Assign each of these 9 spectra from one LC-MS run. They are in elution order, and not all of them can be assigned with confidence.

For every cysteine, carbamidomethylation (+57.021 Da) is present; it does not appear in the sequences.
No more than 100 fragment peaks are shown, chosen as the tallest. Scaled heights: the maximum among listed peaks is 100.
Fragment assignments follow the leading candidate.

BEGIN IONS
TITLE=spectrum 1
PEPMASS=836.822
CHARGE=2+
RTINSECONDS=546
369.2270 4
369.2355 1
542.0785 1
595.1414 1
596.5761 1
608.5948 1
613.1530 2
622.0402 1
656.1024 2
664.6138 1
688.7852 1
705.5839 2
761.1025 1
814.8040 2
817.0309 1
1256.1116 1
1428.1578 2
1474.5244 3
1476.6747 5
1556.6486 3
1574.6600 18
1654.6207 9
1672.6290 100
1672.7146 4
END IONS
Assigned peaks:
  1672.6290 prec
  369.2270 y3
  1474.5244 y12
  688.7852 y12-H3PO4++
Best candidate: TPS(+79.97)RHSCSGSS(+79.97)PPR
Match confidence: 15%
Competing matches: TPSRHS(+79.97)CSGSS(+79.97)PPR (10%); TPSRHSCS(+79.97)GSS(+79.97)PPR (10%); TPSRHSCSGS(+79.97)S(+79.97)PPR (5%)
Neutral mass: 1671.629 Da

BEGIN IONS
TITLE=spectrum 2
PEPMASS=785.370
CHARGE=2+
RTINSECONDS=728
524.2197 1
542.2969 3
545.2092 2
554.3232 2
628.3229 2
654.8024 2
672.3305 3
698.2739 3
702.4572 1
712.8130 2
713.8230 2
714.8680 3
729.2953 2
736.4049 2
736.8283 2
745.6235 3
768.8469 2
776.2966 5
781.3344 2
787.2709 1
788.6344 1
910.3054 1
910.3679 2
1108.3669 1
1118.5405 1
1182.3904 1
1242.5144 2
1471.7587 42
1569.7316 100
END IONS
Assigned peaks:
  1569.7316 prec
  910.3679 b7
  654.8024 b10++
  781.3344 b6
  524.2197 b4
Best candidate: VTRS(+79.97)QEELREDK
Match confidence: 60%
Competing matches: VT(+79.97)RSQEELREDK (30%)
Protein: Afadin (AFDN, P55196)
Residues: 1272-1283
Organism: Homo sapiens
Neutral mass: 1568.725 Da

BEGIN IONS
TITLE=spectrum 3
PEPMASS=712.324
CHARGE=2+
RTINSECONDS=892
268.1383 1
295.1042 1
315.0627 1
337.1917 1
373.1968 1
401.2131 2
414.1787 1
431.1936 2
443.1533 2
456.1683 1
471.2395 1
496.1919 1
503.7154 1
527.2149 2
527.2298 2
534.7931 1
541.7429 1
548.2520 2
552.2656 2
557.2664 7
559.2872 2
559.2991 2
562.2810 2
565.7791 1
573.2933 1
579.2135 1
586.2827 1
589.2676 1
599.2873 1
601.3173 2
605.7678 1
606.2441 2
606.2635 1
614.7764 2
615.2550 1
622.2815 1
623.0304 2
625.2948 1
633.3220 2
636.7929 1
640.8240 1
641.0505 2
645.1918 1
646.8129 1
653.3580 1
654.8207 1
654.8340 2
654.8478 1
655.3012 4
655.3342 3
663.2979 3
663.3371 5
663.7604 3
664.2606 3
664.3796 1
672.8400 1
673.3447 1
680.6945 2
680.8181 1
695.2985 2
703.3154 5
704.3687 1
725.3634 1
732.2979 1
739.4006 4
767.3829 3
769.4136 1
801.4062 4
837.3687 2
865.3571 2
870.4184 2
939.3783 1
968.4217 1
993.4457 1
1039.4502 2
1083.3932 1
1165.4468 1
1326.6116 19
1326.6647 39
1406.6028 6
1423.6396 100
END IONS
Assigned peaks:
  1423.6396 prec
  663.3371 prec-H3PO4++
  703.3154 prec-H2O++
  767.3829 y7-H3PO4
  865.3571 y7
  431.1936 b4
  559.2872 b5
  993.4457 y8
  725.3634 b7-H3PO4
Best candidate: TPTMKPS(+79.97)PSQNR
Match confidence: 70%
Competing matches: TPTMKPSPS(+79.97)QNR (20%)
Protein: Striated muscle preferentially expressed protein kinase (SPEG, Q15772)
Residues: 847-858
Organism: Homo sapiens
Neutral mass: 1422.633 Da

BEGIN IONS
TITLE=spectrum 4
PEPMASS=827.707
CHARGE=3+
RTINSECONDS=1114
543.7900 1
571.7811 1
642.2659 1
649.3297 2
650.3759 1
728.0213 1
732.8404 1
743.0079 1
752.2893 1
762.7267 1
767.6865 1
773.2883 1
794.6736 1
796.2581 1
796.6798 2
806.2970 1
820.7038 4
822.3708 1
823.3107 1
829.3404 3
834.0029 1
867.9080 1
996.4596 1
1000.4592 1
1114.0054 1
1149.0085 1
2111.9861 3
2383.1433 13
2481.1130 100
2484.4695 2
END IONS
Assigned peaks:
  2481.1130 prec
  2111.9861 b20-H3PO4
  829.3404 y7-H2O
  649.3297 b7-H3PO4
  867.9080 y15++
  1000.4592 b9
  642.2659 b6-H2O
Best candidate: S(+79.97)PAPVQSPRPQSQPPHSSPS(+79.97)PR
Match confidence: 20%
Competing matches: S(+79.97)PAPVQSPRPQSQPPHSS(+79.97)PSPR (20%); SPAPVQS(+79.97)PRPQSQPPHSSPS(+79.97)PR (5%); SPAPVQS(+79.97)PRPQSQPPHSS(+79.97)PSPR (5%)
Neutral mass: 2480.099 Da

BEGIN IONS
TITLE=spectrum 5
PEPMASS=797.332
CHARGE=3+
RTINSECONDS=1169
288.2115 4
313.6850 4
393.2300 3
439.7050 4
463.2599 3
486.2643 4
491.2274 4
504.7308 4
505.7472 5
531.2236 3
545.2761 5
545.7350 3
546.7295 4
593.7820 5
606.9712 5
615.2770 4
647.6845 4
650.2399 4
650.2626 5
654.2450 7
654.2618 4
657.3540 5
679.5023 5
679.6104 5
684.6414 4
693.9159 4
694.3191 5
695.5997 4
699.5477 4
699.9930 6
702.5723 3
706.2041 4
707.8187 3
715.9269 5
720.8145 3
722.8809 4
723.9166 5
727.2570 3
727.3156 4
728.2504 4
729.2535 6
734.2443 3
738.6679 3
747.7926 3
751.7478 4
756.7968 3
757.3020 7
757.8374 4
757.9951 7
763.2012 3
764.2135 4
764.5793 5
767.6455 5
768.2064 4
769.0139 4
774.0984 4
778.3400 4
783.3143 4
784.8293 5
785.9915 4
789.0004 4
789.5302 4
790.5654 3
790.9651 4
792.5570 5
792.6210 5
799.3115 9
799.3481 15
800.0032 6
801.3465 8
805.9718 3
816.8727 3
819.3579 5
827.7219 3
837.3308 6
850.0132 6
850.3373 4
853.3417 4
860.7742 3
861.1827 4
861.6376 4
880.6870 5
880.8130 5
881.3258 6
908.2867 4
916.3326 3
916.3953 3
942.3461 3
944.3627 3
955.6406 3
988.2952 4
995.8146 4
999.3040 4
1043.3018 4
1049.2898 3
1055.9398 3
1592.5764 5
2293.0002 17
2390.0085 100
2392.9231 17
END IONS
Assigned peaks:
  1592.5764 y15
  657.3540 y7
  486.2643 b4
  944.3627 y18-NH3++
  942.3461 b17-H2O++
  747.7926 y15-H3PO4++
Best candidate: RESISPQPADSACS(+79.97)S(+79.97)PAPSTGK
Match confidence: 20%
Competing matches: RESISPQPADS(+79.97)ACSS(+79.97)PAPSTGK (15%); RESIS(+79.97)PQPADSACSS(+79.97)PAPSTGK (15%)
Neutral mass: 2388.974 Da

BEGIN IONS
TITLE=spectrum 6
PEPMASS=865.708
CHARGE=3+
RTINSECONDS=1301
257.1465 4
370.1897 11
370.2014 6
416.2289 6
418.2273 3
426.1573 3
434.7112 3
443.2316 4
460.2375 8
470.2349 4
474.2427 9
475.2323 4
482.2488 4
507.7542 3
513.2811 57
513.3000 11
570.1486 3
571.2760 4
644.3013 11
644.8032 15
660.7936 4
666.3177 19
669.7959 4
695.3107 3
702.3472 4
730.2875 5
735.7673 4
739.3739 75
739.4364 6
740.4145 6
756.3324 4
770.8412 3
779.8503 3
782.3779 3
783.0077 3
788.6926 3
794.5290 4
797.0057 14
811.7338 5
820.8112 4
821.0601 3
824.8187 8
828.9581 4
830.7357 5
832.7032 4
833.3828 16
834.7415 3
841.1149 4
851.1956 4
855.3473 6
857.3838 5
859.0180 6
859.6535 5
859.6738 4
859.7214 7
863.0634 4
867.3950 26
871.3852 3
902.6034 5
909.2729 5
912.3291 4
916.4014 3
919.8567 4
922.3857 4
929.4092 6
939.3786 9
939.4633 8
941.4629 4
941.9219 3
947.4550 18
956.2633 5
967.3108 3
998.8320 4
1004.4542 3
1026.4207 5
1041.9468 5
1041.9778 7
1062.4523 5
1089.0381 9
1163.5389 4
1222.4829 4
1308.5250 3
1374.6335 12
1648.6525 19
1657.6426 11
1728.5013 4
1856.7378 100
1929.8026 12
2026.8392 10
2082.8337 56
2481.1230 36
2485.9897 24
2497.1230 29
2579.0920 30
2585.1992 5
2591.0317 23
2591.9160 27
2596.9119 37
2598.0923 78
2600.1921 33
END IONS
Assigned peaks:
  1856.7378 b18
  739.3739 y7
  513.2811 y5
  2082.8337 b20
  666.3177 b6
  1648.6525 y16
  947.4550 b9
  644.8032 b13++ 13C
  1374.6335 b14
  1929.8026 y19
  644.3013 b13++
  370.1897 y7++
  2026.8392 y20
  939.4633 y9
  824.8187 y16++
  1041.9778 y22-H3PO4++
  855.3473 b17-H2O++
  416.2289 y4
  1062.4523 y21++
  470.2349 y9++
  257.1465 y5++
  919.8567 b18-H2O++
  669.7959 y14-H3PO4++
  571.2760 b11-H2O++
  1308.5250 y12
  916.4014 y19-H3PO4++
  779.8503 b16-H3PO4++
  434.7112 y8++
Best candidate: REEGPPPPSPDGASS(+79.97)DAEPEPPSGR
Match confidence: 90%
Competing matches: REEGPPPPSPDGAS(+79.97)SDAEPEPPSGR (10%)
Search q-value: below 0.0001
Protein: Structural maintenance of chromosomes protein 4 (SMC4, Q9NTJ3)
Residues: 14-38
Organism: Homo sapiens
Neutral mass: 2594.102 Da
Order not fixed by the main ion series: R1-G4, P7-S9, P10-A13, S15-D16, P19-E20, P22-R25

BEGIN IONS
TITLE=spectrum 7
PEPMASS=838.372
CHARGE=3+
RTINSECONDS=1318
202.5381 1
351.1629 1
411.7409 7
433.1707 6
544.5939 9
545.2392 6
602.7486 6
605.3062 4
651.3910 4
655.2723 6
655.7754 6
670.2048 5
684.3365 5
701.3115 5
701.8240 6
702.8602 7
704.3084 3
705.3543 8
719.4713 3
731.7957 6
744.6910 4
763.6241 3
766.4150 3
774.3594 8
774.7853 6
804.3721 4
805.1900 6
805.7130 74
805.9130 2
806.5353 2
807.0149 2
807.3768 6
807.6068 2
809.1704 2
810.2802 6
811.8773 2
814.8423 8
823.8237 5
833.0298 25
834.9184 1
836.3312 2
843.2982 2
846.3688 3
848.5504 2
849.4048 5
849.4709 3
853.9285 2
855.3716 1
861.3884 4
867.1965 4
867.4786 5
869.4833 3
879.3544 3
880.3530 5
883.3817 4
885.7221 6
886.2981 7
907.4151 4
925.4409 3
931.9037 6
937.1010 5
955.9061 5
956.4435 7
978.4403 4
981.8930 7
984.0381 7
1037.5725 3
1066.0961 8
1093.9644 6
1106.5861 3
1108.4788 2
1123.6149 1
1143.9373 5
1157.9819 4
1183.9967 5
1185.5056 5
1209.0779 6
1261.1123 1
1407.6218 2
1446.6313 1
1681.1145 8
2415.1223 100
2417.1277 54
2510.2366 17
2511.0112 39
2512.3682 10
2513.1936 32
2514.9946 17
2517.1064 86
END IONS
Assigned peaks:
  805.7130 prec-H3PO4+++
  1093.9644 y19++
  602.7486 y10-H2O++
  655.7754 y11++ 13C
  655.2723 y11++
  545.2392 y9-H2O++
  931.9037 y17-H3PO4++
  701.3115 y6-H2O
  823.8237 y14++
  1183.9967 b21++
  867.4786 b8
  978.4403 y8
  1037.5725 b10
  766.4150 b7
  849.4709 b8-H2O
  879.3544 y7
  1106.5861 b11-H3PO4
  351.1629 y6-H2O++
Best candidate: AVRPEVNTVAS(+79.97)SDEVCDGDREK
Match confidence: 80%
Competing matches: AVRPEVNTVASS(+79.97)DEVCDGDREK (5%)
Protein: Lysine-specific demethylase PHF2 (PHF2, O75151)
Residues: 448-469
Organism: Homo sapiens
Neutral mass: 2512.094 Da

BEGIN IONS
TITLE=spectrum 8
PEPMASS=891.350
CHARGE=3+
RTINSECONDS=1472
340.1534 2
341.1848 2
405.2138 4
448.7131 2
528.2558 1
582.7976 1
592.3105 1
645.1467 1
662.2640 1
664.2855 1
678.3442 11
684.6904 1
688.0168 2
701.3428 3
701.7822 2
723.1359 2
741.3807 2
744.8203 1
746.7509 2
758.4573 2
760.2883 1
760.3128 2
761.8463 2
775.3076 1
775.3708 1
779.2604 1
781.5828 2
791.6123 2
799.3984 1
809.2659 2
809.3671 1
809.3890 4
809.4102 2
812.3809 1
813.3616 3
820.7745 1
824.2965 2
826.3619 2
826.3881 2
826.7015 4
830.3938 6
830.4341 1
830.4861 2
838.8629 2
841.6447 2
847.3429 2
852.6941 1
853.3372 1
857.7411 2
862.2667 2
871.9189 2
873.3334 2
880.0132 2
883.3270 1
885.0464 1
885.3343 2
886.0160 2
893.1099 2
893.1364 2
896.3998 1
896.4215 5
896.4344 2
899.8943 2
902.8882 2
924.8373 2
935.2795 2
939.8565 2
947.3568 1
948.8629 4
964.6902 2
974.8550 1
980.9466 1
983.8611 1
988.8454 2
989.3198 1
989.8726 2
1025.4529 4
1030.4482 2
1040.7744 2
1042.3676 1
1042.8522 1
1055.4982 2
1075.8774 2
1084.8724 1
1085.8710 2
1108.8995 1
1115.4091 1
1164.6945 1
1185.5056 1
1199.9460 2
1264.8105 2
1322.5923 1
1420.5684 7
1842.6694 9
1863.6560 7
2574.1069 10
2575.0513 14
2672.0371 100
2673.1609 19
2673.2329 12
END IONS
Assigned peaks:
  2672.0371 prec
  678.3442 y6
  1842.6694 y15
  1420.5684 b12-H3PO4
  1863.6560 b15
  830.3938 b7
  896.4215 y8
  948.8629 b16-H3PO4++
  809.3890 y7
  1025.4529 y9
  405.2138 y3
  701.3428 b6
  813.3616 b7-NH3
  1055.4982 b9
  988.8454 b16-H2O++
  809.2659 y13++
  1075.8774 b18-H2O++
  885.3343 prec-H2O+++
  448.7131 y8++
  824.2965 b13++
  528.2558 b9++
  883.3270 b15-H3PO4++
  1084.8724 b18++
  775.3076 b13-H3PO4++
  1042.3676 y17-NH3++
  989.3198 b16-NH3++
  760.2883 y13-H3PO4++
  812.3809 b7-H2O
Best candidate: SENLKEEPQS(+79.97)S(+79.97)EEESMSSVETR
Match confidence: 90%
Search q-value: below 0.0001
Protein: Chromodomain-helicase-DNA-binding protein 9 (CHD9, Q3L8U1)
Residues: 2049-2070
Organism: Homo sapiens
Neutral mass: 2671.028 Da
Order not fixed by the main ion series: S1-E6, P8-Q9, S10-E13, E20-R22

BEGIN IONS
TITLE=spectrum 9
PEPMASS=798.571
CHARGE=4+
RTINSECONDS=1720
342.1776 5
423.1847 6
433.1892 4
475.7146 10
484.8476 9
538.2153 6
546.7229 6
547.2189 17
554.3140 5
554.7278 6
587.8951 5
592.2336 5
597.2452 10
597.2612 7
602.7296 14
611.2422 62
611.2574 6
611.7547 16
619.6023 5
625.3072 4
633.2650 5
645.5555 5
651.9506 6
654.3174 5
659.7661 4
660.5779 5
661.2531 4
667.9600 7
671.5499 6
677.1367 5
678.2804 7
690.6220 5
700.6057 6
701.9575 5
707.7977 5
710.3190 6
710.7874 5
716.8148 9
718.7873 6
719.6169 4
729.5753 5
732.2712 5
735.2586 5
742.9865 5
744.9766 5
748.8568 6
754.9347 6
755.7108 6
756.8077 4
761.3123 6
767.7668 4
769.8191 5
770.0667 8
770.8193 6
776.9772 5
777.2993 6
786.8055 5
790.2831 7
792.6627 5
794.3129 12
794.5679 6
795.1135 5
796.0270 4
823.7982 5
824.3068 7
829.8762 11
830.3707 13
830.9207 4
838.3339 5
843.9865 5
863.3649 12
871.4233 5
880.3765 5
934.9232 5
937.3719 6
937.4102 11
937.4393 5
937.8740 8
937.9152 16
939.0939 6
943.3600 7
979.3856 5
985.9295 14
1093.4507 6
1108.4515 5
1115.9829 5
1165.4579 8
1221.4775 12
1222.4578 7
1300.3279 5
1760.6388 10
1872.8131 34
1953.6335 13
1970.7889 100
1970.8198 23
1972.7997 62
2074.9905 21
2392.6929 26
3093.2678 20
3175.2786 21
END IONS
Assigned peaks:
  1970.7889 y16
  611.2422 b11++
  1872.8131 y16-H3PO4
  602.7296 b11-NH3++
  830.3707 b15++ 13C
  863.3649 b8
  1221.4775 b11
  794.3129 prec-NH3++++
  829.8762 b15++
  1760.6388 y14
  937.8740 y15++ 13C
  824.3068 y13++ 13C
  700.6057 y17+++
  538.2153 b10-NH3++
  546.7229 b10++
  937.3719 y15++
  794.5679 prec-NH3++++ 13C
  423.1847 b8-H2O++
  979.3856 y7
  1115.9829 y19-H3PO4++
  554.3140 y4
  776.9772 y19+++
  707.7977 b13-NH3++
  342.1776 y5++
  823.7982 y13++
  661.2531 y11-H3PO4++
  659.7661 b12++
Best candidate: GHHVTDSENDEPLNLNASDS(+79.97)ES(+79.97)EELHR
Match confidence: 45%
Competing matches: GHHVTDSENDEPLNLNAS(+79.97)DSES(+79.97)EELHR (40%); GHHVTDSENDEPLNLNAS(+79.97)DS(+79.97)ESEELHR (5%)
Protein: Protein IWS1 homolog (IWS1, Q96ST2)
Residues: 63-89
Organism: Homo sapiens
Neutral mass: 3190.255 Da

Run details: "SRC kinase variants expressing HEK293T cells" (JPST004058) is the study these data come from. Material from Homo sapiens was analysed. The proteins underwent trypsin digestion.